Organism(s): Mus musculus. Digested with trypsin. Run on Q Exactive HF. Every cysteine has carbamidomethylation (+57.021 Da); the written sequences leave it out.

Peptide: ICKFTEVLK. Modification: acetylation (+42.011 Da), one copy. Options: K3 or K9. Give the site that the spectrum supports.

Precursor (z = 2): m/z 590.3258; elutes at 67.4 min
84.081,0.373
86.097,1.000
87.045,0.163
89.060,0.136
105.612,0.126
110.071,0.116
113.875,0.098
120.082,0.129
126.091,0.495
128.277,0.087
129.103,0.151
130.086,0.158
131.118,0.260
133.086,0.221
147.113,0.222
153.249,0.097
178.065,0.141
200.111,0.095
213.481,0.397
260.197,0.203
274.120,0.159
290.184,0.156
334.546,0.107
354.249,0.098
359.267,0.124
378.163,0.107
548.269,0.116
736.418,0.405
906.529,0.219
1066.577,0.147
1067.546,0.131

Result: site K3, ICK(+42.01)FTEVLK. The signal assigned to y(1) at 147.113, y(2) at 260.197 and y(6) at 736.418 is compatible with K3 and not with K9.

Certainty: high
Annotation: [(147.11, "y(1)"), (260.20, "y(2)"), (359.27, "y(3)"), (736.42, "y(6)"), (906.53, "y(7)"), (1066.58, "y(8)"), (274.12, "b(2)"), (129.10, "y(1)-H2O"), (130.09, "y(1)-NH3"), (378.16, "internal FTE"), (548.27, "internal K(+42.01)FTE"), (84.08, "immonium K-NH3"), (86.10, "immonium L/I"), (120.08, "immonium F"), (126.09, "immonium K(ac)-NH3")]